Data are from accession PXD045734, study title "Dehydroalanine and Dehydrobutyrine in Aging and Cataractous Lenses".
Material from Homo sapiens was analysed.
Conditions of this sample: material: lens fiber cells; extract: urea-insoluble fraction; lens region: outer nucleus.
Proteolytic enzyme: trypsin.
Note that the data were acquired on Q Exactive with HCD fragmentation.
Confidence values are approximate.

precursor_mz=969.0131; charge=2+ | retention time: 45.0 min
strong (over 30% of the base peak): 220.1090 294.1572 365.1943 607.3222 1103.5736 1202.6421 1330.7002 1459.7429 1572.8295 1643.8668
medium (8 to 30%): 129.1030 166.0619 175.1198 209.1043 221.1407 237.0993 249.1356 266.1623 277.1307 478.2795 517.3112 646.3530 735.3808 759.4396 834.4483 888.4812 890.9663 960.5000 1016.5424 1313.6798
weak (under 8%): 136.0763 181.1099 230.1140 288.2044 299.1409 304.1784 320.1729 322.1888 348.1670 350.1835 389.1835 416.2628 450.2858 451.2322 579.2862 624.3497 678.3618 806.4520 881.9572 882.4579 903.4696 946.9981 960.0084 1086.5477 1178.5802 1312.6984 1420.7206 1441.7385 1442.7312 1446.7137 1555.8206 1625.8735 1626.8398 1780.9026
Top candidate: [Carbamidomethyl]-VHALEQVSQELETQLR
Confidence in the match: 80%
Neutral mass: 1936.012 Da
Peak identities: 175.1198 [y1] | 288.2044 [y2] | 416.2628 [y3] | 517.3112 [y4] | 646.3530 [y5] | 759.4396 [y6] | 888.4812 [y7] | 1016.5424 [y8] | 1103.5736 [y9] | 1202.6421 [y10] | 1330.7002 [y11] | 1459.7429 [y12] | 1572.8295 [y13] | 1643.8668 [y14] | 890.9663 [y15 2+] | 294.1572 [b2] | 365.1943 [b3] | 478.2795 [b4] | 607.3222 [b5] | 735.3808 [b6] | 834.4483 [b7] | 1178.5802 [b10] | 1420.7206 [b12] | 881.9572 [b15 2+] | 1086.5477 [y9-NH3] | 1312.6984 [y11-H2O] | 1313.6798 [y11-NH3] | 1441.7385 [y12-H2O] | 1626.8398 [y14-NH3] | 882.4579 [y15-NH3 2+] | 903.4696 [b8-H2O] | 129.1030 [a1] | 266.1623 [a2] | 450.2858 [a4] | 806.4520 [a7] | 960.0084 [precursor-H2O 2+] | 960.5000 [precursor-NH3 2+] | 181.1099 [int HA-CO] | 209.1043 [int HA] | 230.1140 [int TQ] | 322.1888 [int HAL] | 451.2322 [int HALE] | 1442.7312 [y12-H2O isotope]